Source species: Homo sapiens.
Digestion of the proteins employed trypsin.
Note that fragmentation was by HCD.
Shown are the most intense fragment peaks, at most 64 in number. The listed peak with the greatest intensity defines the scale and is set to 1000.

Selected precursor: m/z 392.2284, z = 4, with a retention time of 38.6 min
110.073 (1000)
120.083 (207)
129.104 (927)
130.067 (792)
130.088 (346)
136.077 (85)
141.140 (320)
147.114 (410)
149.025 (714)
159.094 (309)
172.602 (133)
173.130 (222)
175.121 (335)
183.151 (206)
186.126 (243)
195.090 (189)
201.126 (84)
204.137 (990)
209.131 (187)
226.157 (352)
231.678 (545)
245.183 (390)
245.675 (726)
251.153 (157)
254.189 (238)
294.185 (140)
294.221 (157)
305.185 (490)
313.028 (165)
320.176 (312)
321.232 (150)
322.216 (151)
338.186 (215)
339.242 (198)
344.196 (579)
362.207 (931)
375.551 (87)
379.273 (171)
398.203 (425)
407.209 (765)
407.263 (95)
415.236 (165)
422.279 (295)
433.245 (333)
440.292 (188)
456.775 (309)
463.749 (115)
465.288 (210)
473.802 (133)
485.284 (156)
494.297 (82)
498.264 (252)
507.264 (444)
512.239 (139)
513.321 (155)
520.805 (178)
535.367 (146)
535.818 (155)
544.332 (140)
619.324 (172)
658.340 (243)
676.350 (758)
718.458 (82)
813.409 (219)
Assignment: KPLTLSLHGWAGTGK
Probability correct: 99%
Not ruled out: none in contention
Molecular formula: C72H116N20O19
Theoretical neutral mass: 1564.8726 Da
Cleavages seen: 13 of 14
From protein: Torsin-1B (TOR1B, O14657)
Precursor neutral mass: 1564.884 Da
Stretches of unproven order: K1-P2
Ion assignments: H immonium at 110.073, y2 at 204.137, y4 at 362.207, y1-H2O at 129.104, y8^2 at 407.209, y7 at 676.350, y4-H2O at 344.196, y3 at 305.185, y10^2 at 507.264, y8-H2O^2 at 398.203, y1 at 147.114, b2 at 226.157, y1-NH3 at 130.088, y5 at 433.245, int SLH-H2O at 320.176, W immonium at 159.094, b4-H2O at 422.279, y10-H2O^2 at 498.264, y2-H2O at 186.126, y7-H2O at 658.340, int LS-CO at 173.130, y8 at 813.409, int SLH at 338.186, b9-H2O^2 at 465.288, b3 at 339.242, int HG at 195.090, b4 at 440.292, b2-NH3 at 209.131, y6 at 619.324, y5-H2O at 415.236, int LH at 251.153, b3-NH3 at 322.216, b3-H2O at 321.232, b5-H2O at 535.367, y4-H2O^2 at 172.602, y9^2 at 463.749, int LS at 201.126